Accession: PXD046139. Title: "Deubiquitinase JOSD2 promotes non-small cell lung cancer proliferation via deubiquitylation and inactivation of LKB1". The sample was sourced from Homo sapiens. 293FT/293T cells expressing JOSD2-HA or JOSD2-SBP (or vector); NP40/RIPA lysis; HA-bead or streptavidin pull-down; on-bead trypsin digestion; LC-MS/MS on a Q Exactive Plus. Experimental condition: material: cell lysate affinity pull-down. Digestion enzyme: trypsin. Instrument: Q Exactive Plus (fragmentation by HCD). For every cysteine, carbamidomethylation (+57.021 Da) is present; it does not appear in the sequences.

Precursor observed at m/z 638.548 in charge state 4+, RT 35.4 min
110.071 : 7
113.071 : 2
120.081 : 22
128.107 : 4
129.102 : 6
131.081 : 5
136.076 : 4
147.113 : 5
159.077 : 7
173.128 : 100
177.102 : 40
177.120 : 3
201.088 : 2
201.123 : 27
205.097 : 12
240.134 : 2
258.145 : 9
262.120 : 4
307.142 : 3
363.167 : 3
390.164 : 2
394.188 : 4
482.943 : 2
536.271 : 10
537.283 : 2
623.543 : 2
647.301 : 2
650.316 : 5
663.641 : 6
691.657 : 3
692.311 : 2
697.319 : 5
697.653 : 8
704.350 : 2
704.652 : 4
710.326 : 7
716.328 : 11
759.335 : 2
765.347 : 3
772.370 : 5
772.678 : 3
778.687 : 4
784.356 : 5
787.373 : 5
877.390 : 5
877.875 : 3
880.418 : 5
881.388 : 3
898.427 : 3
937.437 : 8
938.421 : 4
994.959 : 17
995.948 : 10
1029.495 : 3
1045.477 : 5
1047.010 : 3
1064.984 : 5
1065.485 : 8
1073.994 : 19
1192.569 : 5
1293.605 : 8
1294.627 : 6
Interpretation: TVGFGTN[Deamidated]NSEHITYLEHNPYEK - 85%; or TVGFGTNN[Deamidated]SEHITYLEHNPYEK - 10%
The site of the modification is ambiguous.
Calculated mass: 2550.1663 Da
Intensity explained: 83%
Cleavages seen: 16 of 21
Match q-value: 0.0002
Protein's organism: Homo sapiens
Precursor neutral mass: 2550.163 Da
Labelled peaks for the leading candidate:
  110.071 H immonium
  120.081 F immonium
  129.102 y1-H2O
  131.081 internal GT-CO
  136.076 Y immonium
  147.113 y1
  159.077 internal GT
  173.128 a2
  177.102 internal GF-CO
  201.123 b2
  205.097 internal GF
  240.134 b3-H2O
  258.145 b3
  262.120 internal GFG
  363.167 internal GFGT
  390.164 internal PYE
  394.188 y6^2+
  536.271 y4
  647.301 y10^2+
  650.316 y5
  663.641 y16^3+
  697.319 y17^3+
  697.653 y17^3+ 13C
  716.328 y18^3+
  759.335 b20^3+
  765.347 y19^3+
  772.370 y12^2+
  784.356 y20^3+
  787.373 y6
  880.418 y14^2+
  937.437 y15^2+
  994.959 y16^2+
  1029.495 y8
  1045.477 y17^2+
  1064.984 y18-H2O^2+
  1065.485 y18-NH3^2+
  1073.994 y18^2+
  1192.569 y9
  1293.605 y10